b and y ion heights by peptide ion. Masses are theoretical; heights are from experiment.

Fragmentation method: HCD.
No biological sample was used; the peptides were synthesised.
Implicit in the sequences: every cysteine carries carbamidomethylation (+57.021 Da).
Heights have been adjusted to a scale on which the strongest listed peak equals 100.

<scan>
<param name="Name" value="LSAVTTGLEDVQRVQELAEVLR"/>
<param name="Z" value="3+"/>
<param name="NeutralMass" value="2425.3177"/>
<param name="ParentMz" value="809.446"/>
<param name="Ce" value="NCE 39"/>
<peak_list>
  <Peak mass="175.119" ab="93" ion="y1"/>
  <Peak mass="201.123" ab="51" ion="b2"/>
  <Peak mass="272.160" ab="43" ion="b3"/>
  <Peak mass="288.203" ab="10" ion="y2"/>
  <Peak mass="294.179" ab="3" ion="y5^2"/>
  <Peak mass="371.229" ab="5" ion="b4"/>
  <Peak mass="387.271" ab="28" ion="y3"/>
  <Peak mass="472.277" ab="5" ion="b5"/>
  <Peak mass="516.314" ab="6" ion="y4"/>
  <Peak mass="587.351" ab="10" ion="y5"/>
  <Peak mass="606.857" ab="10" ion="y10^2"/>
  <Peak mass="670.886" ab="14" ion="y11^2"/>
  <Peak mass="700.435" ab="21" ion="y6"/>
  <Peak mass="720.420" ab="68" ion="y12^2"/>
  <Peak mass="777.934" ab="33" ion="y13^2"/>
  <Peak mass="829.478" ab="10" ion="y7"/>
  <Peak mass="842.455" ab="25" ion="y14^2"/>
  <Peak mass="898.997" ab="13" ion="y15^2"/>
  <Peak mass="927.508" ab="65" ion="y16^2"/>
  <Peak mass="957.536" ab="20" ion="y8"/>
  <Peak mass="978.031" ab="57" ion="y17^2"/>
  <Peak mass="1020.534" ab="4" ion="b19^2"/>
  <Peak mass="1028.555" ab="100" ion="y18^2"/>
  <Peak mass="1056.605" ab="21" ion="y9"/>
  <Peak mass="1078.089" ab="17" ion="y19^2"/>
  <Peak mass="1113.608" ab="14" ion="y20^2"/>
  <Peak mass="1157.124" ab="11" ion="y21^2"/>
</peak_list>
</scan>

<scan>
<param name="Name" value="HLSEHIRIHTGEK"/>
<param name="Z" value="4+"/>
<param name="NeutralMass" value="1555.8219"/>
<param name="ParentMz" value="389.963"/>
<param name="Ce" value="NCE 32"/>
<peak_list>
  <Peak mass="147.113" ab="64" ion="y1"/>
  <Peak mass="251.150" ab="100" ion="b2"/>
  <Peak mass="286.145" ab="9" ion="y5^2"/>
  <Peak mass="302.646" ab="22" ion="b5^2"/>
  <Peak mass="333.177" ab="30" ion="y3"/>
  <Peak mass="338.182" ab="21" ion="b3"/>
  <Peak mass="375.209" ab="17" ion="b9^3"/>
  <Peak mass="420.738" ab="11" ion="y7^2"/>
  <Peak mass="427.899" ab="17" ion="b11^3"/>
  <Peak mass="434.225" ab="40" ion="y4"/>
  <Peak mass="436.234" ab="11" ion="y11^3"/>
  <Peak mass="437.238" ab="38" ion="b7^2"/>
  <Peak mass="467.225" ab="46" ion="b4"/>
  <Peak mass="477.280" ab="21" ion="y8^2"/>
  <Peak mass="493.780" ab="15" ion="b8^2"/>
  <Peak mass="545.809" ab="24" ion="y9^2"/>
  <Peak mass="562.310" ab="23" ion="b9^2"/>
  <Peak mass="604.284" ab="19" ion="b5"/>
  <Peak mass="610.331" ab="13" ion="y10^2"/>
  <Peak mass="653.847" ab="16" ion="y11^2"/>
  <Peak mass="873.469" ab="14" ion="b7"/>
</peak_list>
</scan>

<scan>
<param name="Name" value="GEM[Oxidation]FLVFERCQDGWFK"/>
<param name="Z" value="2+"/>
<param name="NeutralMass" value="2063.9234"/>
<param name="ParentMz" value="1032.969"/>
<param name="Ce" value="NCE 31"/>
<peak_list>
  <Peak mass="147.113" ab="35" ion="y1"/>
  <Peak mass="187.071" ab="10" ion="b2"/>
  <Peak mass="294.181" ab="100" ion="y2"/>
  <Peak mass="334.107" ab="53" ion="b3"/>
  <Peak mass="480.261" ab="10" ion="y3"/>
  <Peak mass="481.175" ab="11" ion="b4"/>
  <Peak mass="537.282" ab="63" ion="y4"/>
  <Peak mass="594.259" ab="11" ion="b5"/>
  <Peak mass="652.309" ab="7" ion="y5"/>
  <Peak mass="792.885" ab="9" ion="y12^2"/>
  <Peak mass="793.342" ab="10" ion="b13^2"/>
  <Peak mass="840.396" ab="8" ion="b7"/>
  <Peak mass="866.419" ab="8" ion="y13^2"/>
  <Peak mass="1096.499" ab="21" ion="y8"/>
  <Peak mass="1225.542" ab="12" ion="y9"/>
  <Peak mass="1372.610" ab="45" ion="y10"/>
  <Peak mass="1471.679" ab="26" ion="y11"/>
</peak_list>
</scan>

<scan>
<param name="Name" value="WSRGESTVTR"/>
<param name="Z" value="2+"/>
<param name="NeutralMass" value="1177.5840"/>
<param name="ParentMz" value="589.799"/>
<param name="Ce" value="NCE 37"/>
<peak_list>
  <Peak mass="175.119" ab="100" ion="y1"/>
  <Peak mass="274.119" ab="9" ion="b2"/>
  <Peak mass="276.167" ab="13" ion="y2"/>
  <Peak mass="375.235" ab="5" ion="y3"/>
  <Peak mass="430.220" ab="18" ion="b3"/>
  <Peak mass="453.244" ab="16" ion="y8^2"/>
  <Peak mass="476.283" ab="7" ion="y4"/>
  <Peak mass="487.241" ab="2" ion="b4"/>
  <Peak mass="496.760" ab="22" ion="y9^2"/>
  <Peak mass="502.743" ab="2" ion="b9^2"/>
  <Peak mass="563.315" ab="42" ion="y5"/>
  <Peak mass="616.284" ab="18" ion="b5"/>
  <Peak mass="692.357" ab="10" ion="y6"/>
  <Peak mass="703.316" ab="7" ion="b6"/>
  <Peak mass="749.379" ab="88" ion="y7"/>
  <Peak mass="804.363" ab="41" ion="b7"/>
  <Peak mass="903.432" ab="33" ion="b8"/>
  <Peak mass="1004.480" ab="19" ion="b9"/>
</peak_list>
</scan>

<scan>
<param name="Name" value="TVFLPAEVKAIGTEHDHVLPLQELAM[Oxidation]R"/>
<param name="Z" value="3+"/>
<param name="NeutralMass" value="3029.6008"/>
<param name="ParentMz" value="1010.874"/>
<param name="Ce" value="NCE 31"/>
<peak_list>
  <Peak mass="175.119" ab="7" ion="y1"/>
  <Peak mass="201.123" ab="62" ion="b2"/>
  <Peak mass="348.192" ab="100" ion="b3"/>
  <Peak mass="393.191" ab="1" ion="y3"/>
  <Peak mass="461.276" ab="10" ion="b4"/>
  <Peak mass="506.276" ab="3" ion="y4"/>
  <Peak mass="661.866" ab="3" ion="y11^2"/>
  <Peak mass="719.380" ab="2" ion="y12^2"/>
  <Peak mass="758.408" ab="2" ion="b7"/>
  <Peak mass="763.377" ab="2" ion="y6"/>
  <Peak mass="787.909" ab="2" ion="y13^2"/>
  <Peak mass="852.430" ab="2" ion="y14^2"/>
  <Peak mass="854.949" ab="2" ion="b16^2"/>
  <Peak mass="923.478" ab="6" ion="b17^2"/>
  <Peak mass="931.465" ab="5" ion="y16^2"/>
  <Peak mass="973.013" ab="3" ion="b18^2"/>
  <Peak mass="973.514" ab="25" ion="y8"/>
  <Peak mass="988.007" ab="3" ion="y17^2"/>
  <Peak mass="1023.525" ab="8" ion="y18^2"/>
  <Peak mass="1029.555" ab="3" ion="b19^2"/>
  <Peak mass="1086.598" ab="14" ion="y9"/>
  <Peak mass="1087.573" ab="14" ion="y19^2"/>
  <Peak mass="1137.107" ab="5" ion="y20^2"/>
  <Peak mass="1185.666" ab="3" ion="y10"/>
  <Peak mass="1201.628" ab="4" ion="y21^2"/>
  <Peak mass="1237.147" ab="4" ion="y22^2"/>
  <Peak mass="1285.673" ab="46" ion="y23^2"/>
  <Peak mass="1322.725" ab="4" ion="y11"/>
  <Peak mass="1342.215" ab="4" ion="y24^2"/>
  <Peak mass="1437.752" ab="2" ion="y12"/>
</peak_list>
</scan>